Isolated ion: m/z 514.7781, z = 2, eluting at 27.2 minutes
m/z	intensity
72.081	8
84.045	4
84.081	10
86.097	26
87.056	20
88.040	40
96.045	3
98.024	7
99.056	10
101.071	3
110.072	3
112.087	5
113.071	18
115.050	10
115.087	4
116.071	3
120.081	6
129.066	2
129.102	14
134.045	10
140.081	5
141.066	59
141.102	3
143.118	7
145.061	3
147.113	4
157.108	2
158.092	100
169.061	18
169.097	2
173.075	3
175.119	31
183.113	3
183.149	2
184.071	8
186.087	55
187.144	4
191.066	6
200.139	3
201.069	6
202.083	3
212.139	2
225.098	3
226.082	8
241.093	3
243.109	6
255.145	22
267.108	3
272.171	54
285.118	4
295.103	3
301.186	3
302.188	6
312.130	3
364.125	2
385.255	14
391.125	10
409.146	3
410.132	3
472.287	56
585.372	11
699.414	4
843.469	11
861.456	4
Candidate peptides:
* NAGSNISIPR (confident, 99%)
Mass error: +0.6 ppm
Bond coverage: 8 of 9
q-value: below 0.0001
Organism: Priestia megaterium
Precursor neutral mass: 1027.542 Da
Order taken from the database: N1-A2
Peak labels: a(2) at 158.092 | y(4) at 472.287 | b(2) at 186.087 | y(2) at 272.171 | y(1) at 175.119 | imm(L/I) at 86.097 | y(2)-NH3 at 255.145 | a(1) at 87.056 | b(2)-NH3 at 169.061 | y(3) at 385.255 | y(5) at 585.372 | y(8) at 843.469 | b(3)-NH3 at 226.082 | internal-SN-H2O at 184.071 | b(3) at 243.109 | imm(R-NH3) at 112.087 | y(6) at 699.414 | internal-GS at 145.061 | internal-SN at 202.083 | internal-AG-CO at 101.071 | b(3)-H2O at 225.098 | b(4)-H2O at 312.130 | y(1)-H2O at 157.108 | internal-AG at 129.066

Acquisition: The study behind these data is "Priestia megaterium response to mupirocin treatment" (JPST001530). Taxon: Priestia megaterium NBRC 15308 = ATCC 14581. Conditions of this sample: strain: NBRC 15308 (ATCC 14581). The peptides result from digestion with trypsin. The data come from Q Exactive.